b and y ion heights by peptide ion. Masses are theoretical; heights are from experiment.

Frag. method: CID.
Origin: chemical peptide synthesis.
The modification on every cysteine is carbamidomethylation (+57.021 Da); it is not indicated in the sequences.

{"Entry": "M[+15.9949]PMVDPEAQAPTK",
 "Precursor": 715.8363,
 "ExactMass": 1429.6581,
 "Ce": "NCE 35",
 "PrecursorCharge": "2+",
 "ions": [[245.095, 10, "b2"], [248.160, 2, "y2"], [345.213, 14, "y3"], [376.136, 10, "b3"], [416.250, 11, "y4"], [421.224, 6, "y8^2"], [475.204, 24, "b4"], [478.738, 3, "y9^2"], [528.272, 1, "y10^2"], [544.309, 5, "y5"], [590.231, 33, "b5"], [615.346, 12, "y6"], [642.319, 7, "y12^2"], [687.284, 6, "b6"], [744.389, 2, "y7"], [816.327, 4, "b7"], [841.441, 100, "y8"], [887.364, 4, "b8"], [956.468, 90, "y9"], [1015.422, 7, "b9"], [1055.537, 40, "y10"], [1086.459, 12, "b10"], [1183.512, 1, "b11"], [1186.577, 20, "y11"], [1283.630, 5, "y12"], [1284.560, 3, "b12"]]}

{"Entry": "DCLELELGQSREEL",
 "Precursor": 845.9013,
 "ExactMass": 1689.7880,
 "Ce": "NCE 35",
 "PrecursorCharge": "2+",
 "ions": [[261.145, 1, "y2"], [276.065, 4, "b2"], [389.149, 5, "b3"], [390.187, 4, "y3"], [466.246, 1, "y8^2"], [518.192, 13, "b4"], [530.767, 1, "y9^2"], [546.288, 15, "y4"], [587.309, 1, "y10^2"], [631.276, 15, "b5"], [633.320, 35, "y5"], [651.311, 9, "b11^2"], [708.372, 5, "y12^2"], [715.833, 21, "b12^2"], [760.318, 32, "b6"], [761.379, 22, "y6"], [780.354, 100, "b13^2"], [788.388, 3, "y13^2"], [818.400, 63, "y7"], [873.402, 37, "b7"], [930.424, 17, "b8"], [931.484, 38, "y8"], [1058.482, 20, "b9"], [1060.527, 24, "y9"], [1145.514, 12, "b10"], [1173.611, 19, "y10"], [1301.615, 27, "b11"], [1302.654, 19, "y11"], [1415.738, 3, "y12"], [1430.658, 13, "b12"], [1559.701, 1, "b13"]]}

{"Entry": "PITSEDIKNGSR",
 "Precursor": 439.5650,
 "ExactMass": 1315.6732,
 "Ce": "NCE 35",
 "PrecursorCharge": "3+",
 "ions": [[131.579, 1, "y2^2"], [175.119, 1, "y1"], [211.144, 10, "b2"], [217.111, 1, "y4^2"], [262.151, 1, "y2"], [281.159, 6, "y5^2"], [312.192, 4, "b3"], [319.172, 3, "y3"], [337.701, 100, "y6^2"], [395.214, 6, "y7^2"], [399.224, 2, "b4"], [433.215, 38, "y4"], [442.740, 1, "b8^2"], [459.736, 2, "y8^2"], [499.761, 1, "b9^2"], [503.252, 8, "y9^2"], [528.266, 3, "b5"], [528.272, 3, "b10^2"], [553.775, 90, "y10^2"], [561.310, 7, "y5"], [610.318, 20, "y11^2"], [643.293, 35, "b6"], [674.394, 2, "y6"], [756.377, 2, "b7"], [789.421, 1, "y7"], [884.472, 1, "b8"], [918.464, 1, "y8"], [1005.496, 1, "y9"]]}

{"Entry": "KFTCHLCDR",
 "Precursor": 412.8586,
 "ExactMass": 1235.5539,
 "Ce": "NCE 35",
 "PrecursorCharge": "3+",
 "ions": [[145.577, 1, "y2^2"], [175.119, 9, "y1"], [189.113, 1, "b3^2"], [225.592, 1, "y3^2"], [276.171, 1, "b2"], [282.134, 11, "y4^2"], [290.146, 3, "y2"], [337.658, 10, "b5^2"], [350.663, 7, "y5^2"], [377.218, 4, "b3"], [394.200, 9, "b6^2"], [430.679, 10, "y6^2"], [450.177, 29, "y3"], [474.215, 1, "b7^2"], [481.203, 34, "y7^2"], [531.728, 12, "b8^2"], [537.249, 3, "b4"], [554.737, 100, "y8^2"], [563.261, 23, "y4"], [674.308, 7, "b5"], [700.320, 5, "y5"], [787.392, 1, "b6"], [860.350, 2, "y6"], [961.398, 1, "y7"]]}

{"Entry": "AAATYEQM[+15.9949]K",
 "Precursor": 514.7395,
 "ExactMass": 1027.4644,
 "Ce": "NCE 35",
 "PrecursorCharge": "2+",
 "ions": [[214.119, 14, "b3"], [276.128, 10, "y4^2"], [315.166, 36, "b4"], [408.184, 20, "y6^2"], [422.207, 47, "y3"], [443.702, 92, "y7^2"], [478.230, 50, "b5"], [479.221, 44, "y8^2"], [607.272, 17, "b6"], [714.313, 100, "y5"], [815.360, 37, "y6"], [882.366, 27, "b8"], [886.398, 69, "y7"]]}

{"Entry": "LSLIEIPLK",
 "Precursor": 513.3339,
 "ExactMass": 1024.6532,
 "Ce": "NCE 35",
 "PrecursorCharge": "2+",
 "ions": [[147.113, 1, "y1"], [201.123, 26, "b2"], [260.197, 1, "y2"], [314.207, 19, "b3"], [356.734, 2, "y6^2"], [357.250, 37, "y3"], [413.276, 62, "y7^2"], [427.292, 29, "b4"], [456.792, 6, "y8^2"], [470.334, 33, "y4"], [556.334, 16, "b5"], [599.376, 100, "y5"], [669.418, 17, "b6"], [712.460, 93, "y6"], [766.471, 2, "b7"], [825.544, 89, "y7"], [879.555, 5, "b8"], [912.576, 18, "y8"]]}

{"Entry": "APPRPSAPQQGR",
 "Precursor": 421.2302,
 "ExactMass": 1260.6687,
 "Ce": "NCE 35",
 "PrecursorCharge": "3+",
 "ions": [[169.097, 6, "b2"], [175.119, 1, "y1"], [180.603, 1, "y3^2"], [211.629, 1, "b4^2"], [232.140, 1, "y2"], [244.632, 1, "y4^2"], [260.156, 1, "b5^2"], [266.150, 1, "b3"], [293.159, 8, "y5^2"], [328.677, 1, "y6^2"], [339.190, 2, "b7^2"], [360.199, 1, "y3"], [372.193, 1, "y7^2"], [387.716, 1, "b8^2"], [420.720, 1, "y8^2"], [422.251, 1, "b4"], [451.746, 1, "b9^2"], [488.258, 1, "y4"], [498.770, 1, "y9^2"], [515.775, 1, "b10^2"], [519.304, 1, "b5"], [544.286, 1, "b11^2"], [547.297, 100, "y10^2"], [585.310, 2, "y5"], [595.823, 2, "y11^2"], [606.336, 1, "b6"], [656.347, 1, "y6"], [677.373, 3, "b7"], [743.379, 1, "y7"], [774.426, 1, "b8"], [840.432, 1, "y8"]]}

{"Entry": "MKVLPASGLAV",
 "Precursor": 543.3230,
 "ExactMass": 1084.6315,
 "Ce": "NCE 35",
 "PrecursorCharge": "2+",
 "ions": [[189.123, 8, "y2"], [260.143, 3, "b2"], [285.178, 1, "b5^2"], [302.207, 1, "y3"], [359.211, 9, "b3"], [359.229, 9, "y4"], [392.723, 1, "b8^2"], [446.261, 5, "y5"], [449.265, 5, "b9^2"], [472.295, 91, "b4"], [477.803, 2, "y10^2"], [484.784, 69, "b10^2"], [517.298, 2, "y6"], [569.348, 3, "b5"], [614.351, 100, "y7"], [640.385, 7, "b6"], [727.417, 10, "b7"], [727.435, 10, "y8"], [784.439, 3, "b8"], [826.503, 5, "y9"], [897.523, 20, "b9"], [954.598, 1, "y10"], [968.560, 12, "b10"]]}

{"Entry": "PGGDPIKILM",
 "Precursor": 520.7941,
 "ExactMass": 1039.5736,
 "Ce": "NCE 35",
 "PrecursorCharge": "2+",
 "ions": [[150.058, 3, "y1"], [155.081, 2, "b2"], [212.103, 5, "b3"], [263.142, 16, "y2"], [309.206, 1, "y5^2"], [327.130, 100, "b4"], [333.184, 1, "b7^2"], [357.733, 2, "y6^2"], [376.226, 4, "y3"], [389.727, 26, "b8^2"], [415.246, 1, "y7^2"], [424.183, 5, "b5"], [446.269, 50, "b9^2"], [472.268, 1, "y9^2"], [504.321, 7, "y4"], [537.267, 29, "b6"], [617.405, 1, "y5"], [665.362, 21, "b7"], [714.458, 83, "y6"], [778.446, 24, "b8"], [829.485, 1, "y7"], [886.507, 4, "y8"], [891.530, 29, "b9"], [943.528, 5, "y9"]]}

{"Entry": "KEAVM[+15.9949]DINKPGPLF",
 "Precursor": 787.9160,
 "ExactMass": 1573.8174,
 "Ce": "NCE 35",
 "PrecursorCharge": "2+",
 "ions": [[258.145, 3, "b2"], [279.170, 1, "y2"], [329.182, 2, "b3"], [376.223, 4, "y3"], [402.202, 2, "b7^2"], [428.250, 6, "b4"], [433.245, 3, "y4"], [443.263, 3, "y8^2"], [459.223, 3, "b8^2"], [523.271, 5, "b9^2"], [530.297, 17, "y5"], [574.294, 2, "y10^2"], [575.286, 6, "b5"], [600.308, 2, "b11^2"], [648.834, 10, "b12^2"], [658.392, 9, "y6"], [659.347, 7, "y12^2"], [690.313, 17, "b6"], [705.376, 100, "b13^2"], [772.435, 16, "y7"], [803.397, 6, "b7"], [885.519, 10, "y8"], [917.440, 6, "b8"], [1000.546, 10, "y9"], [1045.535, 11, "b9"], [1142.587, 2, "b10"], [1147.582, 7, "y10"], [1199.609, 1, "b11"], [1246.650, 3, "y11"], [1296.662, 2, "b12"], [1317.687, 5, "y12"], [1446.730, 4, "y13"]]}

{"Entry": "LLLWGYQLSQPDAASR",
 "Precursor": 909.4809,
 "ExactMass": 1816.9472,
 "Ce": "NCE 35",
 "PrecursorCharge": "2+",
 "ions": [[262.151, 1, "y2"], [333.188, 3, "y3"], [340.259, 2, "b3"], [404.225, 12, "y4"], [472.743, 1, "y9^2"], [519.252, 1, "y5"], [526.339, 4, "b4"], [536.773, 1, "y10^2"], [583.360, 3, "b5"], [616.305, 100, "y6"], [618.304, 1, "y11^2"], [646.815, 1, "y12^2"], [739.855, 19, "y13^2"], [744.363, 23, "y7"], [746.424, 7, "b6"], [796.397, 17, "y14^2"], [831.396, 47, "y8"], [852.939, 1, "y15^2"], [874.482, 11, "b7"], [944.480, 23, "y9"], [987.566, 20, "b8"], [1072.538, 19, "y10"], [1074.598, 10, "b9"], [1202.657, 41, "b10"], [1235.601, 11, "y11"], [1292.623, 28, "y12"], [1299.710, 1, "b11"], [1414.737, 1, "b12"], [1478.702, 6, "y13"], [1485.774, 3, "b13"], [1556.811, 3, "b14"], [1591.786, 1, "y14"], [1643.843, 2, "b15"]]}

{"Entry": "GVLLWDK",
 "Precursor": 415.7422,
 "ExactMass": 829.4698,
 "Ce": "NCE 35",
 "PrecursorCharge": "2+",
 "ions": [[147.113, 3, "y1"], [157.097, 24, "b2"], [262.140, 5, "y2"], [270.181, 22, "b3"], [281.155, 1, "y4^2"], [337.697, 33, "y5^2"], [383.265, 17, "b4"], [387.231, 2, "y6^2"], [448.219, 32, "y3"], [561.303, 49, "y4"], [569.345, 4, "b5"], [674.387, 100, "y5"], [684.372, 3, "b6"]]}

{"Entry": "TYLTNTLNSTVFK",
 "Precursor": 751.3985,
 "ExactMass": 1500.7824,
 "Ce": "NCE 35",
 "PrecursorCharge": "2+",
 "ions": [[265.118, 33, "b2"], [294.181, 21, "y2"], [348.190, 2, "y6^2"], [378.202, 33, "b3"], [393.250, 27, "y3"], [455.256, 5, "y8^2"], [479.250, 17, "b4"], [494.297, 45, "y4"], [512.277, 11, "y9^2"], [581.329, 45, "y5"], [593.293, 12, "b5"], [619.343, 100, "y11^2"], [694.341, 85, "b6"], [695.372, 83, "y6"], [700.875, 23, "y12^2"], [807.425, 10, "b7"], [808.456, 61, "y7"], [909.504, 57, "y8"], [921.468, 20, "b8"], [1008.500, 30, "b9"], [1023.547, 60, "y9"], [1109.547, 17, "b10"], [1124.595, 98, "y10"], [1208.616, 13, "b11"], [1237.679, 55, "y11"], [1355.684, 21, "b12"], [1400.742, 1, "y12"]]}

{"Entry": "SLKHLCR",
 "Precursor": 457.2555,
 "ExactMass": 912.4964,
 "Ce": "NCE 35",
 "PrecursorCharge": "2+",
 "ions": [[175.119, 3, "y1"], [201.123, 3, "b2"], [290.184, 1, "b5^2"], [293.150, 16, "y4^2"], [329.218, 3, "b3"], [335.150, 7, "y2"], [357.197, 30, "y5^2"], [370.200, 1, "b6^2"], [413.739, 7, "y6^2"], [448.234, 100, "y3"], [466.277, 1, "b4"], [579.361, 4, "b5"], [585.293, 83, "y4"], [713.388, 13, "y5"], [739.392, 3, "b6"]]}